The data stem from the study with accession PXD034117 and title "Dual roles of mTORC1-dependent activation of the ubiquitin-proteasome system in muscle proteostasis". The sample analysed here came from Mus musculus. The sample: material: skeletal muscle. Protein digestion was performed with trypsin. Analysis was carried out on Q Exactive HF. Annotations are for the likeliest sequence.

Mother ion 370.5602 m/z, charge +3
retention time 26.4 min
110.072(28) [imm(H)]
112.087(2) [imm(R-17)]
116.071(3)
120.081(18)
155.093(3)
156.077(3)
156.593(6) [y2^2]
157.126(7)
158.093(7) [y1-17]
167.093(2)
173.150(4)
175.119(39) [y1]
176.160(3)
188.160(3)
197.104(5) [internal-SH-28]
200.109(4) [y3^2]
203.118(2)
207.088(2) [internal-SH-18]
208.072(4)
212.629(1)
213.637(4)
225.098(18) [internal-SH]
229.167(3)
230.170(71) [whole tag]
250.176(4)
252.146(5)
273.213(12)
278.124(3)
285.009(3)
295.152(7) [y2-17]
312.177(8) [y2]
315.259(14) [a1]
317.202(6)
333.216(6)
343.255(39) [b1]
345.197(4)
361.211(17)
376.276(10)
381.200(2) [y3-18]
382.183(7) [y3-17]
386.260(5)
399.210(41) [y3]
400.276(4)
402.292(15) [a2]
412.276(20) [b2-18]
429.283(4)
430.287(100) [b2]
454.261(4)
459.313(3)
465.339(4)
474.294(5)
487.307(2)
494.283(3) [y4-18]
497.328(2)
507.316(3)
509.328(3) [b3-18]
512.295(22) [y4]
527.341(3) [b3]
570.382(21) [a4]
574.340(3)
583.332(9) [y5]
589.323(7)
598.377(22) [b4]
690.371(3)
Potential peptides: {"[+229.1629]-LSPALSHR": "confident"}
Theoretical neutral mass: 1108.6556 Da
Precursor error: +2.9 ppm
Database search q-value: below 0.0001
Protein match: Myopalladin (Mypn, Q5DTJ9)
Location: 1041-1048
Residues the ladder does not order: none